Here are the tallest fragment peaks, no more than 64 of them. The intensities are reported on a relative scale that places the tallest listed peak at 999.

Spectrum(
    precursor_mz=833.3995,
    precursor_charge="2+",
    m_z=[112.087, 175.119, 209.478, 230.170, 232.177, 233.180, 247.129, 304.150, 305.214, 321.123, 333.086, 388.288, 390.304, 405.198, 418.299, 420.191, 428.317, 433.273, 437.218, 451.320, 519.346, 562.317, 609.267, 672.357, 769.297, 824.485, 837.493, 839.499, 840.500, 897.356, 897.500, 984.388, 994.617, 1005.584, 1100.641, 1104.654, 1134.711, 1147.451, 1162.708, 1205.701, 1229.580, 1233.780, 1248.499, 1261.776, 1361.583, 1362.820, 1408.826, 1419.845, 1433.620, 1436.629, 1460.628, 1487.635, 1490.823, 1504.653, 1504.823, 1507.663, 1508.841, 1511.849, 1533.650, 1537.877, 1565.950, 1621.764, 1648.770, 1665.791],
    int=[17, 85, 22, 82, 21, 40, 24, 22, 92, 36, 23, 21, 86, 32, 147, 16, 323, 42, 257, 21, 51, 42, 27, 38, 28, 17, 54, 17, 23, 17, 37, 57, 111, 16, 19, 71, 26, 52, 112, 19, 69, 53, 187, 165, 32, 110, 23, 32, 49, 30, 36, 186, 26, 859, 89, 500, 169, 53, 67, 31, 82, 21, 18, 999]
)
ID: (+304.21)-ITYSQC(+57.02)GDVM(+31.99)R
Match probability: 90%
Formula: C62[13C]7H113N17[15N]2O24S2; Calculated mass: 1664.7823 Da; Protein match: Calglandulin (MYL4, A0A9F2NPL7); Residues: 69-79; Observed mass: 1664.784 Da
Assignments:
1665.791 prec
437.218 y3
1248.499 y10
418.299 b1
305.214 whole tag
390.304 a1
175.119 y1
1229.580 b8
984.388 y8
1147.451 y9
519.346 b2
897.500 b5
321.123 y2-NH3
769.297 y6
609.267 y5
112.087 immonium R-NH3
897.356 y7
420.191 y3-NH3

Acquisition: The sample is from Python bivittatus. The sample: material: heart ventricle tissue; mixed: pooled feeding timepoints (TMT multiplex). Proteins were cut into peptides with trypsin. MS instrument: Q Exactive HF-X. Charge deconvolution was applied to those fragments whose charge was readable.